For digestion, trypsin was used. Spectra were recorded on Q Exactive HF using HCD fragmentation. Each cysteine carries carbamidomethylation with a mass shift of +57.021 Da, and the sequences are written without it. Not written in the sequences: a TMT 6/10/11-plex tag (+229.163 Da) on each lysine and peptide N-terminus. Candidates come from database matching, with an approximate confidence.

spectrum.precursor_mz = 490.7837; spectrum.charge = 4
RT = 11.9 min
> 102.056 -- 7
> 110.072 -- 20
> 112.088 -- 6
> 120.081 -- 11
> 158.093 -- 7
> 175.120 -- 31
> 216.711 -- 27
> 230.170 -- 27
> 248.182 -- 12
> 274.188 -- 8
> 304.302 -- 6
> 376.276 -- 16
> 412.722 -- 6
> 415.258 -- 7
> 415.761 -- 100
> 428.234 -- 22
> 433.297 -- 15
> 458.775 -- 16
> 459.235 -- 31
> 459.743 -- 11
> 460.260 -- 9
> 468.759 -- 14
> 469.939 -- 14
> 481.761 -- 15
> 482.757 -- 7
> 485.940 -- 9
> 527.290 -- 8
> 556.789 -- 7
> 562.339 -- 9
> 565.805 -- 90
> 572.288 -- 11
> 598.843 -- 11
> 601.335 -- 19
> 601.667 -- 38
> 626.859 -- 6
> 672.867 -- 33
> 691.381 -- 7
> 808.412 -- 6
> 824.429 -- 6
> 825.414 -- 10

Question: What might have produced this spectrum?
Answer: KQDPERGEEGK [firm]

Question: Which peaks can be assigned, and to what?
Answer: 102.056 = imm. E, 112.088 = imm. R-NH3, 230.170 = tag ion, 376.276 = y1, 415.761 = b3++, 433.297 = y2, 562.339 = y3, 565.805 = y8++, 626.859 = b7-NH3++, 691.381 = y4

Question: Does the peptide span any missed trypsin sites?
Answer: 2 (after K1 and R6).

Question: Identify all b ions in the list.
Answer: b3.